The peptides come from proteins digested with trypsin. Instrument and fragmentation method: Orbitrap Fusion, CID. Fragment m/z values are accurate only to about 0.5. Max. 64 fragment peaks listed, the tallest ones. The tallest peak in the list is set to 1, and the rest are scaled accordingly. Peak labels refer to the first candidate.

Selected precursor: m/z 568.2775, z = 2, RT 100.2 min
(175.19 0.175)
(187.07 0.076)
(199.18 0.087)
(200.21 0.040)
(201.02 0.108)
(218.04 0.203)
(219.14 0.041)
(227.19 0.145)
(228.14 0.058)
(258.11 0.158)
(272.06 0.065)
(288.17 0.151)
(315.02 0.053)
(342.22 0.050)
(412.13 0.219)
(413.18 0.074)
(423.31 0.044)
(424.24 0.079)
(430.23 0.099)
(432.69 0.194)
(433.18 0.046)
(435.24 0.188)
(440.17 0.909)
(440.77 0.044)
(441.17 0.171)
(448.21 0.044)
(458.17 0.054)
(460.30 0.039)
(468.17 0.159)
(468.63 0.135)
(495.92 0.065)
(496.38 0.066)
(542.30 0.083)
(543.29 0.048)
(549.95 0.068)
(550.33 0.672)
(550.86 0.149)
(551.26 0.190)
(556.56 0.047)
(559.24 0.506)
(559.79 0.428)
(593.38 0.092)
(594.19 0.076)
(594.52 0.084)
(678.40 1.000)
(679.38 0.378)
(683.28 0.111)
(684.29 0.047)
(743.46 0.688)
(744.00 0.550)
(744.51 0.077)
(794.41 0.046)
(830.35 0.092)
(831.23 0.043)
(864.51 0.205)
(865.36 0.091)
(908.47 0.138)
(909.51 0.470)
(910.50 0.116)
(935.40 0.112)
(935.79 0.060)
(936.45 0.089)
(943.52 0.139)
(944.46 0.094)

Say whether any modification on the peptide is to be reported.
No modifications to list.

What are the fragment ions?
175.19 = y1+ +R | 288.17 = y2+ +L | 435.24 = y3+ +F | 550.33 = y4+ +D | 678.40 = y5+ +Q | 864.51 = y6+ +W | 432.69 = y6++ | 935.40 = y7+ +A | 201.02 = b2+ +EA | 272.06 = b3+ +A | 458.17 = b4+ +W | 440.17 = b4-H2O+ | 683.28 = b6-H2O+ | 830.35 = b7-H2O+ | 943.52 = b8-H2O+ | 430.23 = a4+ | 559.24 = parent-H2O++ | 679.38 = y5+ isotope | 831.23 = b7-H2O+ isotope | 865.36 = y6+ isotope

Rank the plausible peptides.
1. EAAWQDFLR	99%